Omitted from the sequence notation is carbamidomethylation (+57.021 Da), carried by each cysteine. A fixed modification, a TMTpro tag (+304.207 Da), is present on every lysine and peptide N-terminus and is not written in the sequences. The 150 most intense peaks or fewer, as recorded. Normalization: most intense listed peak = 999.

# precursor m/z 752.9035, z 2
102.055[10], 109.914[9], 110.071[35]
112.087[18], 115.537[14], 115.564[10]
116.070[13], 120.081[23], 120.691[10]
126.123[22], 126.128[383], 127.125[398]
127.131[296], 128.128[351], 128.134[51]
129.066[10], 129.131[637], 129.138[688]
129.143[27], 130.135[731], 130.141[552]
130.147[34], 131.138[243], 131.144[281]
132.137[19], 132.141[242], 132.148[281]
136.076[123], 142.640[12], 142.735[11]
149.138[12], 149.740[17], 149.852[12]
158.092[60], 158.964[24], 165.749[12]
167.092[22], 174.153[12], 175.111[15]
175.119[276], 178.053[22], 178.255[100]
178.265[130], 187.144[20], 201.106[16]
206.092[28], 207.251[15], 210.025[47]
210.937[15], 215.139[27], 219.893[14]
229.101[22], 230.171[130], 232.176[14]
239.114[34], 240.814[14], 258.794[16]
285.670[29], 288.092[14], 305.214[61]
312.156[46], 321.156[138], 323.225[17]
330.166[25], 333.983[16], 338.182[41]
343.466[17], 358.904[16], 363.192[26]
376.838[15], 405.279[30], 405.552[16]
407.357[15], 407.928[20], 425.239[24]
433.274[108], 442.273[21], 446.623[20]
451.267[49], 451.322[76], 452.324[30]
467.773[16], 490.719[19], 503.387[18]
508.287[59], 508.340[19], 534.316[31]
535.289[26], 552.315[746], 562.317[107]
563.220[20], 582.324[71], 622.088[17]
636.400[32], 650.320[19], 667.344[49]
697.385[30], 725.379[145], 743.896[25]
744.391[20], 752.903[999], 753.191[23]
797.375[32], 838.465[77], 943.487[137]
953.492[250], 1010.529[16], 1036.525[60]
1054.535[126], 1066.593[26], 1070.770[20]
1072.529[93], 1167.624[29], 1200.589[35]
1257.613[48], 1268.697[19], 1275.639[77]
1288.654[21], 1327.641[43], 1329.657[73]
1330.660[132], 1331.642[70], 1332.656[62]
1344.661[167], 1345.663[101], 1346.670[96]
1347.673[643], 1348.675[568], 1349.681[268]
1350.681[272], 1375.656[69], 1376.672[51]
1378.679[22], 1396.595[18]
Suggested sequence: QEYLDTLYR, near certain
Calculated mass: 1503.7894 Da | Share of listed intensity explained: 67% | Taxon: Mus musculus | Measured neutral mass: 1503.792 Da
Marked peaks: {"102.055": "E immonium", "112.087": "R-NH3 immonium", "126.123": "reporter ion", "126.128": "reporter ion", "127.125": "reporter ion", "127.131": "reporter ion", "128.128": "reporter ion", "128.134": "reporter ion", "129.131": "reporter ion", "129.138": "reporter ion", "129.143": "reporter ion", "130.135": "reporter ion", "130.141": "reporter ion", "130.147": "reporter ion", "131.138": "reporter ion", "131.144": "reporter ion", "132.137": "reporter ion", "132.141": "reporter ion", "132.148": "reporter ion", "136.076": "Y immonium", "158.092": "y1-NH3", "175.119": "y1", "187.144": "internal-TL-CO", "215.139": "internal-TL", "305.214": "tag ion", "312.156": "internal-LDT-H2O", "321.156": "y2-NH3", "330.166": "internal-LDT", "338.182": "y2", "405.279": "a1", "433.274": "b1", "451.267": "y3", "534.316": "a2", "535.289": "y4-NH3", "552.315": "y4", "562.317": "b2", "650.320": "y5-NH3", "667.344": "y5", "697.385": "a3", "725.379": "b3", "743.896": "parent-H2O^2+", "744.391": "parent-H2O^2+ M+1", "752.903": "parent^2+", "838.465": "b4", "943.487": "y7", "953.492": "b5", "1036.525": "b6-H2O", "1054.535": "b6", "1072.529": "y8", "1167.624": "b7"}

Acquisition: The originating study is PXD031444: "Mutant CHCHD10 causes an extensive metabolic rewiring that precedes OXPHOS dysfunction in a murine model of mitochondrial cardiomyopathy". organism=Mus musculus. The protease used was trypsin. How were the spectra acquired? On Orbitrap Fusion Lumos, using HCD.